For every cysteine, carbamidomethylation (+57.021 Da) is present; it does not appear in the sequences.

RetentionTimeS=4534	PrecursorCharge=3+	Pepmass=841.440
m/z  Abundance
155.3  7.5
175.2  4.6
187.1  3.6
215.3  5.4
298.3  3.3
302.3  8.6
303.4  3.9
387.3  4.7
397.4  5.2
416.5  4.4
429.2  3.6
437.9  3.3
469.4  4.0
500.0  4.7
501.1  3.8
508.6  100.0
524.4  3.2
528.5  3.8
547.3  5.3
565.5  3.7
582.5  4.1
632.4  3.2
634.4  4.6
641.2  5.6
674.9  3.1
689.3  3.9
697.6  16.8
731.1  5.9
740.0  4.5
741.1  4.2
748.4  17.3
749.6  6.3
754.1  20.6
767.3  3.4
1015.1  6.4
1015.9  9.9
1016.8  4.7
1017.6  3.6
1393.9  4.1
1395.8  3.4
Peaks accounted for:
ion	m/z
y1 +R	175.2
y4 +MLQ	547.3
y5 +S	634.4
y6 +N	748.4
y9 +PGI	1015.9
y9++	508.6
b2 +VD	215.3
b3 +S	302.3
b5 +IL	528.5
b13	1393.9
b13++	697.6
b14++ +L	754.1
b4-H2O	397.4
a2	187.1
a4	387.3
y6 isotope	749.6
y9 isotope	1016.8
Likeliest peptide: VDSILLTHIGDDNLPGINSMLQR isolated at M+1 - fair, 75%; alternatively VDSILLTHIGDDNLPGIN[Deamidated]SMLQR - speculative, 10%
Precursor neutral mass: 2521.298 Da (M+1 peak)

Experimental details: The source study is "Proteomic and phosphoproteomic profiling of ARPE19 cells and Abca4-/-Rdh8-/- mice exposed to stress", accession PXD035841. The study covers Homo sapiens and Mus musculus. Recorded for this sample: genotype: Abca4-/-Rdh8-/- double knockout; material: retina. Enzyme used for proteolysis: trypsin. The instrument was Orbitrap Fusion Lumos, and the fragmentation method was HCD. Fragment masses are of low resolution, good to about 0.5 m/z.